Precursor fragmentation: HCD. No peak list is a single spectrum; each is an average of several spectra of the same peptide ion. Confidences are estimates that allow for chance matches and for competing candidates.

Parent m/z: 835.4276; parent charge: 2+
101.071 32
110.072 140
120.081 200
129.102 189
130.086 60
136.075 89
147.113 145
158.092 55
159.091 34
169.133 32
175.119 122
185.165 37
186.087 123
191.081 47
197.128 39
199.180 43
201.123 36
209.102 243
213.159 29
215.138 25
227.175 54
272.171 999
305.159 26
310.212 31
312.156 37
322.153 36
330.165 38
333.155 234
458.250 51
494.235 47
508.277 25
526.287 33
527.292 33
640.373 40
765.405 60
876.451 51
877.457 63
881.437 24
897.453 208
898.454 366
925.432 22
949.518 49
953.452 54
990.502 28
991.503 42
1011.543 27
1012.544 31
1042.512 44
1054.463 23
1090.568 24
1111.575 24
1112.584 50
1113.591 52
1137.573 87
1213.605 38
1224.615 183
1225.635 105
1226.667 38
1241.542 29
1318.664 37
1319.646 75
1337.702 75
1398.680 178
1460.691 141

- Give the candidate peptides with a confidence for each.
  NAFISGMALHQLDPR (prob. 99%)

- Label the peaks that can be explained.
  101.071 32 immonium Q
110.072 140 immonium H
120.081 200 immonium F
129.102 189 ?
130.086 60 ?
136.075 89 ?
147.113 145 ?
158.092 55 a2
159.091 34 ?
169.133 32 ?
175.119 122 y1
185.165 37 ?
186.087 123 b2
191.081 47 ?
197.128 39 ?
199.180 43 ?
201.123 36 IS internal
209.102 243 ?
213.159 29 ?
215.138 25 ?
227.175 54 ?
272.171 999 y2
305.159 26 a3
310.212 31 ?
312.156 37 ?
322.153 36 ?
330.165 38 ?
333.155 234 b3
458.250 51 ?
494.235 47 HQLD internal
508.277 25 ?
526.287 33 ?
527.292 33 ?
640.373 40 ?
765.405 60 y6
876.451 51 ?
877.457 63 ?
881.437 24 ?
897.453 208 ?
898.454 366 ?
925.432 22 ?
949.518 49 y8
953.452 54 ?
990.502 28 ?
991.503 42 ?
1011.543 27 ?
1012.544 31 ?
1042.512 44 b10
1054.463 23 ?
1090.568 24 ?
1111.575 24 ?
1112.584 50 ?
1113.591 52 ?
1137.573 87 y10
1213.605 38 ?
1224.615 183 y11
1225.635 105 y11 iso1
1226.667 38 ?
1241.542 29 ?
1318.664 37 ?
1319.646 75 ?
1337.702 75 y12
1398.680 178 b13
1460.691 141 ?